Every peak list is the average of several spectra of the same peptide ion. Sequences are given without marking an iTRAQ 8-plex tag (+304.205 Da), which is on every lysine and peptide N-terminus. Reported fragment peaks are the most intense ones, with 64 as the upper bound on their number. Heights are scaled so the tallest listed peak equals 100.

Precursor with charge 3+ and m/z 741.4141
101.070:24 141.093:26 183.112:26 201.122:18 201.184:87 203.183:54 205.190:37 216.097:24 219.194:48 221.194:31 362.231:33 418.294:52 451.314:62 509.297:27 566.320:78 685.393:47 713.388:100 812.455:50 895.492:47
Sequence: GFGFVTLSSSQEVQK
Conf.: 90%
Alternative assignments: none in contention
PTMs: only the fixed ones
Elemental formula: C86[13C]14H160N24[15N]2O30
Monoisotopic mass: 2221.2204 Da
Protein: 29 kDa ribonucleoprotein, chloroplastic (CP29A, Q43349)
Order not fixed by the main ion series: T6-Q14
Fragment matches: y1 (451.31); b1 (362.23); b2 (509.30); b3 (566.32); b4 (713.39); b5 (812.46); b6-H2O (895.49); a4 (685.39); int(VT-H2O) (183.11); int(VT) (201.12); int(SQ) (216.10); immonium Q (101.07)

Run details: The sample analysed here came from Arabidopsis thaliana. Peptide fragmentation: HCD.